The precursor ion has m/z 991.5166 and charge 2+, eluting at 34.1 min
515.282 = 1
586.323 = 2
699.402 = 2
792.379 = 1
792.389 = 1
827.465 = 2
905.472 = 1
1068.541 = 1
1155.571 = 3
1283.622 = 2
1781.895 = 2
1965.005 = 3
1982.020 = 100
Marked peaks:
* 792.389 = y7
* 905.472 = y8
* 1068.541 = y9
* 1155.571 = y10
* 1283.622 = y11
* 1781.895 = y16
* 515.282 = b5
* 586.323 = b6
* 699.402 = b7
* 827.465 = b8
* 1982.020 = parent
Candidates, best first:
- SLKDAALQSYLATEQTSR, probable
PTMs: none | Calculated mass: 1981.0116 Da | Error: +3.5 ppm | Matched intensity: 96% | Precursor neutral mass: 1981.019 Da | Order not shown by the fragments: S1-L2, K3-A5, A12-R18

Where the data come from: Sample origin: Caulobacter vibrioides NA1000. Washed cell pellets lysed by pressure disruption with 0.01% SDS; FASP with DTT/iodoacetamide and overnight trypsin digestion; nanoElute C18 25 cm nano-LC coupled to timsTOF Pro, DDA-PASEF, Mascot search. Conditions of this sample: strain: NA1000; material: whole cells. Proteins were proteolysed with trypsin. The experiment used timsTOF Pro as its mass spectrometer.